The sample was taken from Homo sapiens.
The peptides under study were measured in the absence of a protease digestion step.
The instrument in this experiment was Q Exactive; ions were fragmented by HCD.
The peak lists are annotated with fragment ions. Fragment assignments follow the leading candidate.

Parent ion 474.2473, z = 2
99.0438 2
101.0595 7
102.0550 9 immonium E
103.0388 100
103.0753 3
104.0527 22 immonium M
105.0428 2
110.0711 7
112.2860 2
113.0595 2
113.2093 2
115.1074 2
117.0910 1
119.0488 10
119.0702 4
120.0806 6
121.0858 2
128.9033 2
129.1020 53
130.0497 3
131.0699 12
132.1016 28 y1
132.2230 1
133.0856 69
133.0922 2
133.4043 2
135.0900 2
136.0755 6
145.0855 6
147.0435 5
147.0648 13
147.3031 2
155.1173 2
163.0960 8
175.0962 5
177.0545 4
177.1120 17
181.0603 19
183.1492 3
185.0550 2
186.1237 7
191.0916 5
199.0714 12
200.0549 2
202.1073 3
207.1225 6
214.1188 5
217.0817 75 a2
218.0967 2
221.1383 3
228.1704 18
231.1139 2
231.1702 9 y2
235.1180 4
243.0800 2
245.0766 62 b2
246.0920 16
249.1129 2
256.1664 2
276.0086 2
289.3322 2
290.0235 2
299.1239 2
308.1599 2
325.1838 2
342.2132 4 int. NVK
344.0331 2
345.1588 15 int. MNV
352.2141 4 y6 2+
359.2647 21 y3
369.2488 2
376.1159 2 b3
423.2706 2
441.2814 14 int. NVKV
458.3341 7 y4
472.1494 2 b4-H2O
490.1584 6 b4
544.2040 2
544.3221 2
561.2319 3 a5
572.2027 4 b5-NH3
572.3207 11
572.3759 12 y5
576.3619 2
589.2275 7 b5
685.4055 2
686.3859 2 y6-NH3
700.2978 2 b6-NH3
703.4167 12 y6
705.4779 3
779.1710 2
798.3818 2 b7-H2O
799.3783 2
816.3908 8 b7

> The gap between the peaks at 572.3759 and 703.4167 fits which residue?
Subtraction gives 131.0408, which matches the residue mass of methionine (M) (131.0405).

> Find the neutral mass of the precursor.
By the relation M = (m/z − 1.00728) × 2, M is 946.480 Da.

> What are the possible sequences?
DEMNVKVL, confident, 99%

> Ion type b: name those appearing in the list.
b2, b3, b4, b5 and b7.

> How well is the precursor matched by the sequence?
The m/z should be 474.2470 in theory, so the error is +0.7 ppm.